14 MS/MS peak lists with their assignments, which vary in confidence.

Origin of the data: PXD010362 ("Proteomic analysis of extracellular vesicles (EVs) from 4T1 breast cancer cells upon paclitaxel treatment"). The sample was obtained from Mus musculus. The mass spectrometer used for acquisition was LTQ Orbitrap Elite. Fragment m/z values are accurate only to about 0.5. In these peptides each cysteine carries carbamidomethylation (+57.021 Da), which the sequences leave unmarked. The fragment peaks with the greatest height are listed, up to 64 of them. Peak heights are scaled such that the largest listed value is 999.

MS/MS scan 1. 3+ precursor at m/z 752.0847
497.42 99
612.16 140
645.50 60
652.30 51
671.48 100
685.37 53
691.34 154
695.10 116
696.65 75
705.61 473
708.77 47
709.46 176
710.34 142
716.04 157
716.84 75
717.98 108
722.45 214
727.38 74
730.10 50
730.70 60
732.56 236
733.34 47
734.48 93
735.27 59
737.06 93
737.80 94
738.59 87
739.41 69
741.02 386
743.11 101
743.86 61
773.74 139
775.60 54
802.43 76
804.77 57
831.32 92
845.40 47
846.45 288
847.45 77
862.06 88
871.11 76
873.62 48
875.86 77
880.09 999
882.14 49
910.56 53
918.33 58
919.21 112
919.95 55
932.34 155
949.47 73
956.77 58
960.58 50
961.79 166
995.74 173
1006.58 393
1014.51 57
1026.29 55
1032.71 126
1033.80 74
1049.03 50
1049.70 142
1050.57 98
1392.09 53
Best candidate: LINRPIIVFRGEHGFIGCR - 99%
Mods: only the fixed ones | Chemical formula: C102H164N32O24S | Protein: Fascin (Fscn1, Q61553) | Organism: Mus musculus | Order taken from the database: L1-R4, V8-R10, G11-E12, F15-I16, C18-R19
Fragment annotation: {"497.42": "b(4)+", "612.16": "b(10)++", "652.30": "y(5)+", "691.34": "y(6)-H2O+", "709.46": "y(6)+", "717.98": "y(12)++", "773.74": "b(13)++", "831.32": "y(14)++", "846.45": "y(7)+", "847.45": "y(7)+ isotope", "932.34": "b(16)++", "960.58": "b(17)++", "1049.70": "b(9)-NH3+", "1050.57": "b(9)-NH3+ isotope"}

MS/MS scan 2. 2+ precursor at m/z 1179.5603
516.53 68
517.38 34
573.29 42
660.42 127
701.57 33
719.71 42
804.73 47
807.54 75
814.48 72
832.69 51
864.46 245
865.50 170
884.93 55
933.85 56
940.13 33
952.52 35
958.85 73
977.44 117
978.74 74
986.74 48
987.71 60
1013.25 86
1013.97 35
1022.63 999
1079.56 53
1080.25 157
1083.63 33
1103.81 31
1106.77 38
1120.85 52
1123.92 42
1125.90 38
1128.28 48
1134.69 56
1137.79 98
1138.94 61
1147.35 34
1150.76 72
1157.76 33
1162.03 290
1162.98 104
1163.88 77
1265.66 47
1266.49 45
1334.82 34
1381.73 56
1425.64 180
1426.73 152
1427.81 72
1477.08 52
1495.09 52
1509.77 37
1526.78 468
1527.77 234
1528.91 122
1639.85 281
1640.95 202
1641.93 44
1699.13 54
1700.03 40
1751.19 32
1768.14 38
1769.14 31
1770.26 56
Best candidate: LSDAGFKLTCQCLGFGSGHFR - 99%
Mods: only the fixed ones | Chemical formula: C103H156N30O30S2 | Protein: Fibronectin (Fn1, P11276) | Organism: Mus musculus | Order taken from the database: L1-S2, D3-A4, G5-K7, G16-S17, G18-R21
Fragment annotation: {"516.53": "y(4)+", "573.29": "b(6)-H2O+", "660.42": "y(6)+", "701.57": "b(7)-H2O+", "807.54": "y(7)+", "814.48": "b(8)-H2O+", "832.69": "b(8)+", "864.46": "y(8)+", "865.50": "y(8)+ isotope", "977.44": "y(9)+", "986.74": "y(17)++", "1013.25": "y(18)-H2O++", "1079.56": "y(19)++", "1137.79": "y(10)+", "1138.94": "y(10)+ isotope", "1265.66": "y(11)+", "1266.49": "y(11)+ isotope", "1381.73": "b(12)+", "1425.64": "y(12)+", "1426.73": "y(12)+ isotope", "1509.77": "y(13)-NH3+", "1526.78": "y(13)+", "1527.77": "y(13)+ isotope", "1639.85": "y(14)+", "1640.95": "y(14)+ isotope"}

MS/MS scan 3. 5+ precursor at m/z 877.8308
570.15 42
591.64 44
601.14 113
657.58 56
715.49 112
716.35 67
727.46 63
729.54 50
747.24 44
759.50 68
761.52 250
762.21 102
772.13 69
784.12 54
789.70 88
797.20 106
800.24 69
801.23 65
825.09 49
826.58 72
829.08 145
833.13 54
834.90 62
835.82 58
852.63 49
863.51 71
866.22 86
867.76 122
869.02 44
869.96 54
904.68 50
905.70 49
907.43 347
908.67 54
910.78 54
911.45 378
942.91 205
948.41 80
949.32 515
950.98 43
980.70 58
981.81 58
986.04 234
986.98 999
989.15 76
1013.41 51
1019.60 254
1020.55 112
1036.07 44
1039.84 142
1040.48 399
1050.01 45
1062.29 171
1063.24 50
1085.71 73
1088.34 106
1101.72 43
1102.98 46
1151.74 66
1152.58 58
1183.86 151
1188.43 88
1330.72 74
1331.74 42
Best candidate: unidentified

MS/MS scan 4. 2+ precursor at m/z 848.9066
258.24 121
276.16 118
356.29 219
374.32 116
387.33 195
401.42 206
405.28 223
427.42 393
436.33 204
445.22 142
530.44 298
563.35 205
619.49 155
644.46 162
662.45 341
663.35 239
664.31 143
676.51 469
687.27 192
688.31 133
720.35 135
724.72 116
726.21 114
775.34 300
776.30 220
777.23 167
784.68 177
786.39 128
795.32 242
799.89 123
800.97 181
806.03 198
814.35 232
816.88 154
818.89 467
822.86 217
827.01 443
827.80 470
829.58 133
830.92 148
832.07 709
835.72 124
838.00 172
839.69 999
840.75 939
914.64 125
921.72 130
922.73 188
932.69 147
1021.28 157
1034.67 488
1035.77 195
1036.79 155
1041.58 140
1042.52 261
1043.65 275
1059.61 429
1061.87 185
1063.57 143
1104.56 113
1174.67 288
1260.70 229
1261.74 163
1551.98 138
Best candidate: YSATVDQRLPECEK at M+1 - 99%
Mods: only the fixed ones | Chemical formula: C71H114N20O26S | Protein: 26S proteasome non-ATPase regulatory subunit 12 (Psmd12, Q9D8W5) | Organism: Mus musculus | Order taken from the database: Y1-V5, Q7-R8, P10-E11, E13-K14
Fragment annotation: {"258.24": "y(2)-H2O+", "276.16": "y(2)+", "405.28": "b(4)-H2O+", "436.33": "y(3)+", "530.44": "y(8)++", "644.46": "y(5)-H2O+", "662.45": "y(5)+", "775.34": "y(6)+", "839.69": "precursor-H2O++", "1034.67": "b(9)+", "1035.77": "b(9)+ isotope", "1041.58": "y(8)-H2O+", "1059.61": "y(8)+", "1174.67": "y(9)+", "1260.70": "b(11)+", "1261.74": "b(11)+ isotope"}

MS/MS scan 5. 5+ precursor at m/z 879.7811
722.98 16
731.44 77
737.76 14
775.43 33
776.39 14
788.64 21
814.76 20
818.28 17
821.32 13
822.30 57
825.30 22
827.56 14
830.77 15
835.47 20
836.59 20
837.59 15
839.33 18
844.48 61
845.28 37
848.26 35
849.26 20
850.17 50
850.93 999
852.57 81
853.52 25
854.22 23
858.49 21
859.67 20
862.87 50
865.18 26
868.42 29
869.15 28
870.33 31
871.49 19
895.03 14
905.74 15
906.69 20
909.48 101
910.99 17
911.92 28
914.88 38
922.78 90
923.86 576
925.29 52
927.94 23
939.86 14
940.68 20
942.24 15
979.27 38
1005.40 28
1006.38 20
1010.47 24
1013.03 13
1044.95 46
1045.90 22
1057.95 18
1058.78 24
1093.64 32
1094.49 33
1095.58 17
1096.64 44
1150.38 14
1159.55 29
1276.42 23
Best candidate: no confident match

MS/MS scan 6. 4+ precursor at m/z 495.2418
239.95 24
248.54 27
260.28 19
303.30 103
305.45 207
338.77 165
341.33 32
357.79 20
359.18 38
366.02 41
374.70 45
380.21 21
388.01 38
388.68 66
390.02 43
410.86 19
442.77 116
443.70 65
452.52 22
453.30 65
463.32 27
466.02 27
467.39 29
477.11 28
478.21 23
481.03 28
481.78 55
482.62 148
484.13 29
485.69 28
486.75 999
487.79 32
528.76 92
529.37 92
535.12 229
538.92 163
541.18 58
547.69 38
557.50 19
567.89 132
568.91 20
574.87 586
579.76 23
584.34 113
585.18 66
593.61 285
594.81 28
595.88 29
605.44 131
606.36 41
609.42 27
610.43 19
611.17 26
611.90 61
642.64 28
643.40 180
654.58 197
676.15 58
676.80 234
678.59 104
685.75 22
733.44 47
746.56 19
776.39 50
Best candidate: unassigned

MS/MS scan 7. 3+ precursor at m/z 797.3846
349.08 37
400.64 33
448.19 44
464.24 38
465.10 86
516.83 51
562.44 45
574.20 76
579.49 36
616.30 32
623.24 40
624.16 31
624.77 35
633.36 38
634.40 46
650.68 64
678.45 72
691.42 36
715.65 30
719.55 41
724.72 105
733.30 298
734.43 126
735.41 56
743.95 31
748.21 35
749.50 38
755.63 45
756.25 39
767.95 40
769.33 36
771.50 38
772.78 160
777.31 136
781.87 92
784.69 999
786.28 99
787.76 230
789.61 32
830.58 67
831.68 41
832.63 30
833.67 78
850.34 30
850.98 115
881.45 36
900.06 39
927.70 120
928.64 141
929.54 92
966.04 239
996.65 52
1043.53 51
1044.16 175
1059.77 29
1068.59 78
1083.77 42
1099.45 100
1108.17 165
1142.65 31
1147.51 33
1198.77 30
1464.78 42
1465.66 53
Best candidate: unidentified

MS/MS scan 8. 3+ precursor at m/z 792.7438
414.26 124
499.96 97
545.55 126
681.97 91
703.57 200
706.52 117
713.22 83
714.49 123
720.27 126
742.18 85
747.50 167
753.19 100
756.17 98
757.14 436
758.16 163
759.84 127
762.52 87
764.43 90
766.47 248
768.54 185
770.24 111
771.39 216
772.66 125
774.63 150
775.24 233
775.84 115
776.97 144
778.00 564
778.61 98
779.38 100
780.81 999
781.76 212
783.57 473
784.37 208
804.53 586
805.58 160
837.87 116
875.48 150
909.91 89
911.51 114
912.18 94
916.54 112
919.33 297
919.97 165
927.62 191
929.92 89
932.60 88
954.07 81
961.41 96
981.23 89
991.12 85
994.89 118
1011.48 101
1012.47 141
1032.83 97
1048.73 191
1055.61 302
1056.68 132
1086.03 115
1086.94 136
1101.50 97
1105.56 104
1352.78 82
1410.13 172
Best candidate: unidentified

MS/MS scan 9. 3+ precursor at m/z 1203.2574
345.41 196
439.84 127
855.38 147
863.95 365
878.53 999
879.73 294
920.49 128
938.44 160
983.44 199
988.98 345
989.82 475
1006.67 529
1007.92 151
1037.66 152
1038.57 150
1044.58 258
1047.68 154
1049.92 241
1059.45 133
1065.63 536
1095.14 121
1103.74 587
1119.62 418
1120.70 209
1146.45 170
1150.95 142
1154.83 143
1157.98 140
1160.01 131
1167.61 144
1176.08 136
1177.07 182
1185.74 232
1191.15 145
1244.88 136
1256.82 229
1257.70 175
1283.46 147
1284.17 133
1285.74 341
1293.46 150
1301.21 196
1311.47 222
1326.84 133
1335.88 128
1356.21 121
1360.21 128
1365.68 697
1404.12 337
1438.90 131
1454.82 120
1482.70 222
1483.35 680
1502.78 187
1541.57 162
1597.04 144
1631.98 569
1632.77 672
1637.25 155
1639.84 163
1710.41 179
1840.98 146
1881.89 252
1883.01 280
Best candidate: unassigned

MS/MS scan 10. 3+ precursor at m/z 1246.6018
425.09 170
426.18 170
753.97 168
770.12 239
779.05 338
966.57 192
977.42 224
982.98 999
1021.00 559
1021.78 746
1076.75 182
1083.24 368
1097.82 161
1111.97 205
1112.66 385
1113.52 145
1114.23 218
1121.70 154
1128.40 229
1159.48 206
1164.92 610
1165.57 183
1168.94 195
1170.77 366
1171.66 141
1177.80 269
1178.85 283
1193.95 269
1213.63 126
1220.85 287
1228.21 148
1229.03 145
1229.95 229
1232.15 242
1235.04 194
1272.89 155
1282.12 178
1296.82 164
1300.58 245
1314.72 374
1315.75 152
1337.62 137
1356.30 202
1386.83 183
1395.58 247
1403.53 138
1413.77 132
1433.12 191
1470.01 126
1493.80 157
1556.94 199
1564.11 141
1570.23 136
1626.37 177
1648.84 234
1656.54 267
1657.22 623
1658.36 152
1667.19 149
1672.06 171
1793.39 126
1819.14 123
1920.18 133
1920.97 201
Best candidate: no reliable match

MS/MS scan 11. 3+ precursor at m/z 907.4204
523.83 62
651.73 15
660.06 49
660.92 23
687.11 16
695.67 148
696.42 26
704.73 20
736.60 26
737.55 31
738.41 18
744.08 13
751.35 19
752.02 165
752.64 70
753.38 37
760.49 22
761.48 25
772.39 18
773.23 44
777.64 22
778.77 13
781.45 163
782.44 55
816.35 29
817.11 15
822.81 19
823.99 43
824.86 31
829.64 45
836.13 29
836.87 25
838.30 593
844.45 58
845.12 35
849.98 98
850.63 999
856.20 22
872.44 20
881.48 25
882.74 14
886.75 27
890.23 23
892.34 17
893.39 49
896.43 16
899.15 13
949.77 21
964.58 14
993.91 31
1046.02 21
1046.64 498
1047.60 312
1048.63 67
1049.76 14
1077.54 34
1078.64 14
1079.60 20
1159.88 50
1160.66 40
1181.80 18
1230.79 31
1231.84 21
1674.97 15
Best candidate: no confident match

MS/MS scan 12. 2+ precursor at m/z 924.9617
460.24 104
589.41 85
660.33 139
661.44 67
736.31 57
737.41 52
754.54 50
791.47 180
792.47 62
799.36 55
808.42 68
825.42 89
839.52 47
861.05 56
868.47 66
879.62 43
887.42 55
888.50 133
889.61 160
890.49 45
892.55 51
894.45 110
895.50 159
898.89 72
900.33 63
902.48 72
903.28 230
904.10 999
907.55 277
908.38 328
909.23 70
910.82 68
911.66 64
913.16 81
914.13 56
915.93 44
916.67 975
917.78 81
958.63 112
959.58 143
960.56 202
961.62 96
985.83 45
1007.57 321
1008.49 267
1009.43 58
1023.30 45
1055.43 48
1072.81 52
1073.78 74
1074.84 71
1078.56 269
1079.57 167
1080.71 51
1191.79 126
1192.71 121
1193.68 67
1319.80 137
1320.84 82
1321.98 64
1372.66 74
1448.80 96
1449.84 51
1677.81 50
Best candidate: no peptide assigned

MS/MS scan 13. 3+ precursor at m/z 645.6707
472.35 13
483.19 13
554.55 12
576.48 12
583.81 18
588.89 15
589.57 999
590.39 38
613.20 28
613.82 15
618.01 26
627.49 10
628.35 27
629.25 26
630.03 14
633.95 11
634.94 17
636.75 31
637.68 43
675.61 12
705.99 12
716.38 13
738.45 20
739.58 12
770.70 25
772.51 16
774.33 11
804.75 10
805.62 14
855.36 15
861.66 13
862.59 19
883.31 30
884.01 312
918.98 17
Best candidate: unknown

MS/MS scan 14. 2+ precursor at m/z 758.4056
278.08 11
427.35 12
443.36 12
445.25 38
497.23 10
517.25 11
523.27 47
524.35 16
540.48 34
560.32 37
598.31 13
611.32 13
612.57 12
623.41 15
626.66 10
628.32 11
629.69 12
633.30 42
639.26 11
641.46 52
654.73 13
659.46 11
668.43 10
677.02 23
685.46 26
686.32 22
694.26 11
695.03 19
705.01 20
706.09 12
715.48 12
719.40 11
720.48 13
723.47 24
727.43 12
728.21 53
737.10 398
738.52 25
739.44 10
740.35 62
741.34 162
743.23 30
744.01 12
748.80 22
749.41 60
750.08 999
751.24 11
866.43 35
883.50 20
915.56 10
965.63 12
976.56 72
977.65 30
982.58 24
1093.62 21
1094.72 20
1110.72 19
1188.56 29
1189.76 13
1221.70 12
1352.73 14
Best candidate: no peptide assigned